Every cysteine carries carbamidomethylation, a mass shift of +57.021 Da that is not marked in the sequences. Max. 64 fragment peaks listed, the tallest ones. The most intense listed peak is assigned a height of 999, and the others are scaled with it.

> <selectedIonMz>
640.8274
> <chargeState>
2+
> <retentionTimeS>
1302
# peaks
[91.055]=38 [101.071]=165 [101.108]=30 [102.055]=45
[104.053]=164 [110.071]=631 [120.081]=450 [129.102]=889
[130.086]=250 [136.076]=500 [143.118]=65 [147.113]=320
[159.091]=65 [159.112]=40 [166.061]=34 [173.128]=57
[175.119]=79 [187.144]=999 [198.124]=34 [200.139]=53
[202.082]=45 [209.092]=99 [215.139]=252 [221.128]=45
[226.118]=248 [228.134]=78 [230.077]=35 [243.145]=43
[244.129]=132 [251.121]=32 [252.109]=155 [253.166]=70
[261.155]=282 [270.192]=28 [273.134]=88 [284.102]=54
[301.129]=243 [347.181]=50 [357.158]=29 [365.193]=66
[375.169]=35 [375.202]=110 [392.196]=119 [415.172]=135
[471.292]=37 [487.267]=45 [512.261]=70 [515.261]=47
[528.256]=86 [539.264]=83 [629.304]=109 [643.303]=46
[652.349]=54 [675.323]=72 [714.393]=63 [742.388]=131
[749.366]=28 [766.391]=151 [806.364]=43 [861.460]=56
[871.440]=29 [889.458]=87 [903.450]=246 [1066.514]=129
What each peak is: [(147.113, "y1 +K"), (261.155, "y2 +N"), (392.196, "y3 +M"), (539.264, "y4 +F"), (652.349, "y5 +L"), (766.391, "y6 +N"), (903.450, "y7 +H"), (1066.514, "y8 +Y"), (215.139, "b2 +TL"), (515.261, "b4 +YH"), (629.304, "b5 +N"), (742.388, "b6 +L"), (889.458, "b7 +F"), (129.102, "y1-H2O"), (130.086, "y1-NH3"), (243.145, "y2-H2O"), (244.129, "y2-NH3"), (375.169, "y3-NH3"), (749.366, "y6-NH3"), (871.440, "b7-H2O"), (187.144, "a2"), (487.267, "a4"), (714.393, "a6"), (861.460, "a7"), (200.139, "internal NL-CO"), (228.134, "internal NL"), (252.109, "internal HN"), (273.134, "internal YH-CO"), (301.129, "internal YH"), (365.193, "internal HNL"), (375.202, "internal NLF"), (415.172, "internal YHN"), (512.261, "internal HNLF"), (528.256, "internal LYHN"), (101.108, "Imm-K"), (104.053, "Imm-M"), (110.071, "Imm-H"), (120.081, "Imm-F"), (136.076, "Imm-Y")]
Matches:
- TLYHNLFMNK	almost certain
Modified residues: none; Formula: C59H89N15O15S; Monoisotopic mass: 1279.6383 Da; Error: +1.5 ppm; From protein: Nucleolar preribosomal GTPase, putative (PF3D7_0528800, Q8I3H9); Residues: 466-475

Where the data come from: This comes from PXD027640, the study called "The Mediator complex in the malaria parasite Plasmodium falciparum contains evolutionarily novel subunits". Taxon: Plasmodium falciparum 3D7. Experimental condition: strain: 3D7; genotype: PfMed31 HA-tagged; treatment: bait: PfMed31-HA. Protease used: trypsin. Data were collected on Q Exactive.